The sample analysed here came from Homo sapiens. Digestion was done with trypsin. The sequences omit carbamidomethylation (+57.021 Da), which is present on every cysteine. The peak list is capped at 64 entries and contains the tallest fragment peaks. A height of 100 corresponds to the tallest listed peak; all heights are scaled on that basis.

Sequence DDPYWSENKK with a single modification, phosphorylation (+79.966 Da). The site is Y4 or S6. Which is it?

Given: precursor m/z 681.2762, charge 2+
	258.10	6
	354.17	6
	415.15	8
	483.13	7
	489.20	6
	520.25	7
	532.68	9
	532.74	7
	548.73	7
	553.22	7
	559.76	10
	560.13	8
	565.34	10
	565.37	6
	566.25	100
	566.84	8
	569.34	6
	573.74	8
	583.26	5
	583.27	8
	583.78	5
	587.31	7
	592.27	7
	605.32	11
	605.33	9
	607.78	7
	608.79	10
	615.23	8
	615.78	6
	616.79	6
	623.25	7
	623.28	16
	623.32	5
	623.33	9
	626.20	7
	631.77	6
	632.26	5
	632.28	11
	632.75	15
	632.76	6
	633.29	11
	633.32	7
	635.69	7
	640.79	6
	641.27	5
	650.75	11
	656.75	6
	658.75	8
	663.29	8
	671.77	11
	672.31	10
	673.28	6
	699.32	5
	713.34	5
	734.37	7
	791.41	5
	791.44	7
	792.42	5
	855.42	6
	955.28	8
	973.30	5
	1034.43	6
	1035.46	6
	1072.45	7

Y4 bears the modification, and the peptide is DDPY[Phospho]WSENKK. ion(s): y5 at 605.32 and y6 at 791.41 | fits: Y4 | does not fit: S6.

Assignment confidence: 99%
Labelled peaks: 566.25 is y8 2+, 632.28 is prec-H3PO4 2+, 605.32 is y5, 955.28 is b7-H2O, 587.31 is y5-H2O, 1034.43 is y7, 973.30 is b7, 791.41 is y6